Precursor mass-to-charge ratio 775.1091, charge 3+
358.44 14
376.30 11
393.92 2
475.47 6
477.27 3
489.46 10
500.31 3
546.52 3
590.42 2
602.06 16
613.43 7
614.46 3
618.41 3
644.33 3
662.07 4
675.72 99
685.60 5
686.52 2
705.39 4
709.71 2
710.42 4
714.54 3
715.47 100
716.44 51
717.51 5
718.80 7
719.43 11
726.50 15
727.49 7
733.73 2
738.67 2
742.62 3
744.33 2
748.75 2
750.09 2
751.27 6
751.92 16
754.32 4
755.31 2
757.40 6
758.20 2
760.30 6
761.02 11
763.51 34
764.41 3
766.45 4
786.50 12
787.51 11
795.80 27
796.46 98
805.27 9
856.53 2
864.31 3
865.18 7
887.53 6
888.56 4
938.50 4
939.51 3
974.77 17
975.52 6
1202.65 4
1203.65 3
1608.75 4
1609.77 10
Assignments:
  376.30 y1
  618.41 y3
  715.47 y4
  358.44 y4(2+)
  786.50 y5
  393.92 y5(2+)
  887.53 y6
  500.31 b4
  613.43 b5
  726.50 b6
  1202.65 b11
  602.06 b11(2+)
  675.72 b12(2+)
  1608.75 b15
  805.27 b15(2+)
  974.77 b18(2+)
  795.80 b15-H2O(2+)
  489.46 y2 or b9(2+)
  614.46 b5 M+1
  716.44 y4 M+1
  727.49 b6 M+1
  888.56 y6 M+1
  1203.65 b11 M+1
Possible sequences: {"(tmt)-AAGALLN(-nh3)GPPQFSTAPEIK(tmt)": 0.45, "(tmt)-AAGALLNGPPQ(-nh3)FSTAPEIK(tmt)": 0.25}

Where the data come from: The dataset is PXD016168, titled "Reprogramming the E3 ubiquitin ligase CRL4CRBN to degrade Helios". Species: Homo sapiens. Recorded for this sample: run type: fraction series; strain: Jurkat; material: cells; health: T-cell acute lymphoblastic leukemia cell line; time: 4 hours; tmt channels: vehicle (DMSO) x3, ALV1 1 µM, ALV2 1 µM; fraction: 6. For digestion, trypsin was used. Fragment spectra were generated by CID and measured on Orbitrap Fusion Lumos. Fragments were measured at unit resolution, so match them within 0.5 m/z.